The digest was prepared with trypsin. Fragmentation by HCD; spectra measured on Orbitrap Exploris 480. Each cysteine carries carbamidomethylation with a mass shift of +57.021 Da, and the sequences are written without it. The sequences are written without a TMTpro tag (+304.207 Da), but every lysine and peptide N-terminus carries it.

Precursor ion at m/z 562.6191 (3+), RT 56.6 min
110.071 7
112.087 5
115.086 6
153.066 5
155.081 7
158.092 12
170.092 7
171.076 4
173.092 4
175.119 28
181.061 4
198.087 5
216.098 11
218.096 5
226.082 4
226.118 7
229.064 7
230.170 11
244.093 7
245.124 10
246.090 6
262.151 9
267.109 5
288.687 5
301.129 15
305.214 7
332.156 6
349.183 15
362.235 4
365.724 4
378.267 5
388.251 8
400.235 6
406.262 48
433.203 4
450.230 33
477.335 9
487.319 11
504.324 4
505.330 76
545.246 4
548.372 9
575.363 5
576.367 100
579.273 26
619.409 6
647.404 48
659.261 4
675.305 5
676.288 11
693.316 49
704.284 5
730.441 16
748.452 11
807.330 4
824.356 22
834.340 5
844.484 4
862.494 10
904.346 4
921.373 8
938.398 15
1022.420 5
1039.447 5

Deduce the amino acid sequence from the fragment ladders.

For the precursor at m/z 562.6191 in charge state 3+, the neutral mass is 1684.835 Da.

y ladder, starting at 19.018 for water plus a proton, read from the C-terminus:
y1 175.119: +156.101 = R
y2 262.151: +87.032 = S
y3 349.183: +87.032 = S
y4 450.230: +101.047 = T
y5 579.273: +129.043 = E
y6 693.316: +114.043 = N
y7 824.356: +131.040 = M
y8 938.398: +114.042 = N
y9 1039.447: +101.049 = T
From the end of the y ladder to the whole peptide (MH+): 646.40 = a gap that fits R + W, after taking off the terminal +304.21 (order open)

Here is the b series, read from the N-terminus and starting from a proton (1.007):
b1 406.262: +405.255 = T with the terminal +304.21
b2 505.330: +99.068 = V
b3 576.367: +71.037 = A
b4 647.404: +71.037 = A
b5 748.452: +101.048 = T
b6 862.494: +114.042 = N

For the matched peptide, TVAATNMNETSSR, the calculated mass is 1684.837 Da.

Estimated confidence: 0.99
Annotated peaks: [(112.087, "immonium R-NH3"), (155.081, "int AT-H2O"), (158.092, "y1-NH3"), (173.092, "int AT"), (175.119, "y1"), (198.087, "int TN-H2O"), (216.098, "int TN"), (218.096, "int NM-CO"), (226.082, "int NE-H2O"), (244.093, "int NE"), (245.124, "y2-NH3"), (246.090, "int NM"), (262.151, "y2"), (305.214, "cleaved tag"), (332.156, "y3-NH3"), (349.183, "y3"), (378.267, "a1"), (406.262, "b1"), (433.203, "y4-NH3"), (450.230, "y4"), (477.335, "a2"), (487.319, "b2-H2O"), (505.330, "b2"), (548.372, "a3"), (576.367, "b3"), (579.273, "y5"), (619.409, "a4"), (647.404, "b4"), (675.305, "y6-H2O"), (676.288, "y6-NH3"), (693.316, "y6"), (730.441, "b5-H2O"), (748.452, "b5"), (807.330, "y7-NH3"), (824.356, "y7"), (844.484, "b6-H2O"), (862.494, "b6"), (921.373, "y8-NH3"), (938.398, "y8"), (1022.420, "y9-NH3"), (1039.447, "y9")]